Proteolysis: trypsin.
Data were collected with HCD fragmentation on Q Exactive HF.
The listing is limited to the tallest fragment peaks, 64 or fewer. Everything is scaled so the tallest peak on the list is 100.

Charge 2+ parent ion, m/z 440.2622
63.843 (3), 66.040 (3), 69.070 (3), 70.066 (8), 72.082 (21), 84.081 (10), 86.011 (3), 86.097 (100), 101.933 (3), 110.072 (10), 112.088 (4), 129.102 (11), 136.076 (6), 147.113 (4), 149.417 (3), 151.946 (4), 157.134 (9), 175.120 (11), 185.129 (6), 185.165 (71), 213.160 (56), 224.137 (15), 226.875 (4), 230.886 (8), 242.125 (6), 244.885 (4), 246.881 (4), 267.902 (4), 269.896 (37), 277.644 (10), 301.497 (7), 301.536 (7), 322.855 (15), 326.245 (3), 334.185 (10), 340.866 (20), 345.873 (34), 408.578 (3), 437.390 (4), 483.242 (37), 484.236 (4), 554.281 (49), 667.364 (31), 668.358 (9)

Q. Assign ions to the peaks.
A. y1 175.12, y5 483.24, y5 2+ 242.13, y6 554.28, y6 2+ 277.64, y7 667.36, y7 2+ 334.19, b2 213.16, b3 326.25, a2 185.17, int IA-CO 157.13, int IA 185.13, Imm-V 72.08, Imm-L/I 86.10, Imm-H 110.07, Imm-R-NH3 112.09

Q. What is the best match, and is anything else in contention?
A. IVIAGGHGR (prob. 0.90)

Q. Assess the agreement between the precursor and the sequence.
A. Theoretical m/z 440.2616; mass error +1.4 ppm.